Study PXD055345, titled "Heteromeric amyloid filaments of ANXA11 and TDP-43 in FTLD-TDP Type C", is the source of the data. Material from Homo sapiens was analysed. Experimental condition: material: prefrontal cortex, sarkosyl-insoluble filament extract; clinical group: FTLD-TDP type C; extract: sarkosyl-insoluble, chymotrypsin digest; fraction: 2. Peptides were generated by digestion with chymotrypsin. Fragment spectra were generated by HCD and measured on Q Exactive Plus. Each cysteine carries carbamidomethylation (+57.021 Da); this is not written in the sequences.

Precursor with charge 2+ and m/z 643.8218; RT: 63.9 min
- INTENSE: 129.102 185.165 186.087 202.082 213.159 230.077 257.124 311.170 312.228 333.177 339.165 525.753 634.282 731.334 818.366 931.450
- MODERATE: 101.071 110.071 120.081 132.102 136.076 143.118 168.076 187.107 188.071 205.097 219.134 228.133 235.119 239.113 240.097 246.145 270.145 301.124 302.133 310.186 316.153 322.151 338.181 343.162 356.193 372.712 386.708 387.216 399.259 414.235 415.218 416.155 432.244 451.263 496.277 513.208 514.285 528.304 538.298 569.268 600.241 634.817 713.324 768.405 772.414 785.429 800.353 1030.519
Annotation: y1 +L at 132.102 | y2 +S at 219.134 | y5 +HYD at 634.282 | y6 +P at 731.334 | y7 +S at 818.366 | y8 +I at 931.450 | y9 +V at 1030.519 | b2 +QG at 186.087 | b3 +A at 257.124 | b4 +V at 356.193 | y3-H2O at 316.153 | y6-H2O at 713.324 | y7-H2O at 800.353 | b2-H2O at 168.076 | b3-H2O at 239.113 | b3-NH3 at 240.097 | b4-H2O at 338.181 | b4-NH3 at 339.165 | b5-H2O at 451.263 | b6-H2O at 538.298 | b8-H2O at 772.414 | b8-H2O++ at 386.708 | b10-H2O++ at 525.753 | b11-H2O++ at 569.268 | a1 at 101.071 | prec-H2O++ at 634.817 | int VI-CO at 185.165 | int VI at 213.159 | int GAV at 228.133 | int PH at 235.119 | int SPH at 322.151 | int HYD at 416.155 | int PHYD at 513.208 | int PHYDS at 600.241 | immonium H at 110.071 | immonium Y at 136.076
Peptide call: QGAVISPHYDSL
P(correct): 99%
Modified residues: none
Precursor error: -0.9 ppm
Share of listed intensity explained: 60%
Bonds covered: 8 of 11
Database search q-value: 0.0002
From protein: Pyruvate carboxylase, mitochondrial (PC, P11498)
Location: 414-425
Organism: Homo sapiens